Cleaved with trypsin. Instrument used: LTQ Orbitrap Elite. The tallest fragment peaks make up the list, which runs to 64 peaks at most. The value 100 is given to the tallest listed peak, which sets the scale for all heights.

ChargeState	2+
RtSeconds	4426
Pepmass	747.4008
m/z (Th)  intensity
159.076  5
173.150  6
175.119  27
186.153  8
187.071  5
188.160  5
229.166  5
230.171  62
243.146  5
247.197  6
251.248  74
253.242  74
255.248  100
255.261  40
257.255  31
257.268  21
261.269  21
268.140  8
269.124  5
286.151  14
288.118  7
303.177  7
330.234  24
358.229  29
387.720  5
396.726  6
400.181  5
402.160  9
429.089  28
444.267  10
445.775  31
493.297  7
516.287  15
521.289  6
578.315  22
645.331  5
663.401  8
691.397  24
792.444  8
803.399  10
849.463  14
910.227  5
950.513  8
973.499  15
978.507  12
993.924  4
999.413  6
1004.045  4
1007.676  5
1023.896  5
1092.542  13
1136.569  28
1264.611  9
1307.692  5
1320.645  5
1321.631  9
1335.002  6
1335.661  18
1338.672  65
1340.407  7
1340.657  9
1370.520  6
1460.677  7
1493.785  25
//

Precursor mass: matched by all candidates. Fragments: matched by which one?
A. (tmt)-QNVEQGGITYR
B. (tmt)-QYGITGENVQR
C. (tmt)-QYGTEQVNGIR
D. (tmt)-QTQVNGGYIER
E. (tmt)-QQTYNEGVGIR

B fits best. For the b and y ions, the match counts are 3 for A, 15 for B, 6 for C, 3 for D and 3 for E.

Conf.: 99%
Fragment assignments:
m/z 175.119: y1
m/z 230.171: whole tag
m/z 286.151: y2-NH3
m/z 288.118: int TGE
m/z 303.177: y2
m/z 330.234: a1
m/z 358.229: b1
m/z 400.181: int GENV
m/z 402.160: int TGEN
m/z 493.297: a2
m/z 516.287: y4
m/z 521.289: b2
m/z 578.315: b3
m/z 645.331: y5
m/z 663.401: a4
m/z 691.397: b4
m/z 792.444: b5
m/z 803.399: y7
m/z 849.463: b6
m/z 950.513: a7
m/z 973.499: y9
m/z 978.507: b7
m/z 1092.542: b8
m/z 1136.569: y10
m/z 1493.785: precursor